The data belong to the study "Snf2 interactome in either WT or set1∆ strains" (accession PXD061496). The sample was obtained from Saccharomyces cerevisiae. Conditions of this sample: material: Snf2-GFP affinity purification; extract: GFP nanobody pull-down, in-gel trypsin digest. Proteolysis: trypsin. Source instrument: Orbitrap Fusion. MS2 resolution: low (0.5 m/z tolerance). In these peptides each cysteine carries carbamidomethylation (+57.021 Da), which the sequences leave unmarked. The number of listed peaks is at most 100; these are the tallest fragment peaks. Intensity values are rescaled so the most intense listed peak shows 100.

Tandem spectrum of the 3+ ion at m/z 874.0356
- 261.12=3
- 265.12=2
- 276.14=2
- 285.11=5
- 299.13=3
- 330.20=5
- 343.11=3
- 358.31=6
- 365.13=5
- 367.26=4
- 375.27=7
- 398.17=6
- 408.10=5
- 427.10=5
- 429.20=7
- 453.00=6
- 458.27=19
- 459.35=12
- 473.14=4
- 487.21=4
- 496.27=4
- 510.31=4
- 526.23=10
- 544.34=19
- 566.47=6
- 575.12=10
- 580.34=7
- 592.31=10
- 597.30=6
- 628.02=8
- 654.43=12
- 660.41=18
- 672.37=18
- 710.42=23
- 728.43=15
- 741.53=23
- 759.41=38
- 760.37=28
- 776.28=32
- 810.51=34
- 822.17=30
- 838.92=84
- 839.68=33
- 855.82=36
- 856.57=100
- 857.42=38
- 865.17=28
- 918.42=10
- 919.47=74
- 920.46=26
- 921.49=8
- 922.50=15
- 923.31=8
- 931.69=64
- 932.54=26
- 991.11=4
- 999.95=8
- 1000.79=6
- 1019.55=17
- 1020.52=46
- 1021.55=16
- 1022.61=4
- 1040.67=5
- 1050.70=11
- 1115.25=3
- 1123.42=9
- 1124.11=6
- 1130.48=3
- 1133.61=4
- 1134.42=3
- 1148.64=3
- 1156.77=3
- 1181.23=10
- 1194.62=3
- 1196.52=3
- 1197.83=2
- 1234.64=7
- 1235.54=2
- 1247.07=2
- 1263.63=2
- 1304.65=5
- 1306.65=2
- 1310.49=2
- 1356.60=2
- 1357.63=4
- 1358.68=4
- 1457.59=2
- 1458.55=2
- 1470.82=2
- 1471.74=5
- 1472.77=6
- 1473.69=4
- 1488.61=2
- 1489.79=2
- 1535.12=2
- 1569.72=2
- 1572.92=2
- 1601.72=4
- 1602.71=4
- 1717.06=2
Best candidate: YDEITHPPSTTDDEN(deam)GDKNDNGGK
How sure: 45%
Runners-up: YDEITHPPSTTDDENGDKN(deam)DNGGK (45%); YDEITHPPSTTDDENGDKNDN(deam)GGK (10%)
Protein: SWI/SNF complex subunit SWI3 (SWI3, P32591) | Taxon: Saccharomyces cerevisiae | Precursor neutral mass: 2619.085 Da
Ions assigned (best match): 375.27 y4; 1019.55 y10; 510.31 y10++; 1148.64 y11; 575.12 y11++; 1263.63 y12; 931.69 y18++; 1050.70 y20++; 408.10 b3; 759.41 b6; 856.57 b7; 1040.67 b9; 1357.63 b12; 1472.77 b13; 1601.72 b14; 1130.48 y11-H2O; 922.50 y18-H2O++; 741.53 b6-H2O; 1123.42 b20++ or b10-H2O; 857.42 b7 isotope; 1358.68 b12 isotope; 1473.69 b13 isotope; 1602.71 b14 isotope